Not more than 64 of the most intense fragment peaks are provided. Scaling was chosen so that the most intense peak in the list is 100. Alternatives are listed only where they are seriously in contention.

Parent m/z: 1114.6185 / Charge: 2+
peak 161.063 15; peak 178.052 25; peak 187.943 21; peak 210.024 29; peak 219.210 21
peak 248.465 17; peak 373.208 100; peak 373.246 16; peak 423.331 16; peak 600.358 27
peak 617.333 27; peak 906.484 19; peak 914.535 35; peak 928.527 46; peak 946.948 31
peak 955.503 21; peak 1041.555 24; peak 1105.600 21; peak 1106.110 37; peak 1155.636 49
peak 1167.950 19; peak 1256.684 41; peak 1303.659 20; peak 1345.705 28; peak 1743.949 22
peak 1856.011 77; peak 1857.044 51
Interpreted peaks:
y3 373.208
y5 617.333
b9 955.503
b11 1155.636
b12 1256.684
b18 1856.011
b18++ 928.527
b20++ 1041.555
precursor-H2O++ 1105.600
precursor-NH3++ 1106.110
Call: VLVERSAAETVTKGGIMLPEK (0.90)
Modifications: none
Calculated mass: 2227.2246 Da
Precursor error: -1.0 ppm
Matched intensity: 52%
Bond coverage: 6 of 20

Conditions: The study covers Homo sapiens and Mus musculus. Proteolytic enzyme: trypsin. Which instrument? Q Exactive.